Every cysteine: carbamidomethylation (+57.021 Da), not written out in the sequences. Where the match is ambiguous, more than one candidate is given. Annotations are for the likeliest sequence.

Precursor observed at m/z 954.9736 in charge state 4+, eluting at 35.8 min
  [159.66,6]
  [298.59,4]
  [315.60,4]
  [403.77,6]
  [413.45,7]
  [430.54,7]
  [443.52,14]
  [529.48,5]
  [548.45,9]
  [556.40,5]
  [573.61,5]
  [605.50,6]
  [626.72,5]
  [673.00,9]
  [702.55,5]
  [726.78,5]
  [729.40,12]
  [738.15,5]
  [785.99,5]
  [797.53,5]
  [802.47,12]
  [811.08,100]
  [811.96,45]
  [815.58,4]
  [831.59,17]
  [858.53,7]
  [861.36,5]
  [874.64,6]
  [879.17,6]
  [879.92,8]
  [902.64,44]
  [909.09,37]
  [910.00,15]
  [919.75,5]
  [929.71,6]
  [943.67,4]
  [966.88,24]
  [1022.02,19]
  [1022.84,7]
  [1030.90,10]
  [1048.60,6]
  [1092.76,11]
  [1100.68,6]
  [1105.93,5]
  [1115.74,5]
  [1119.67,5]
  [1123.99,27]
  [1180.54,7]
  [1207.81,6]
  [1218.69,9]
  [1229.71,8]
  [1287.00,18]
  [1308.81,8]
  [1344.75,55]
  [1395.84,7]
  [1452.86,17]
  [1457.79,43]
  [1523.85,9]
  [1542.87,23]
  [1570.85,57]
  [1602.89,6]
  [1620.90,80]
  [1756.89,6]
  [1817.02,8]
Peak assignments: none made
Proposed peptides: not identified

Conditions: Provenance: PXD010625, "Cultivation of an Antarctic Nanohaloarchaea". Recorded for this sample: run type: fraction series; organism: Candidatus Nanohaloarchaeum antarcticus with Halorubrum lacusprofundi (enrichment co-culture); material: cells (whole cell protein extract); extract: SDS-PAGE gel slice, in-gel trypsin digest; fraction: gel slice 52-95 kDa. The proteins had been digested by trypsin. Mass spectrometer: Orbitrap Fusion Lumos. Fragment masses are of low resolution, good to about 0.5 m/z.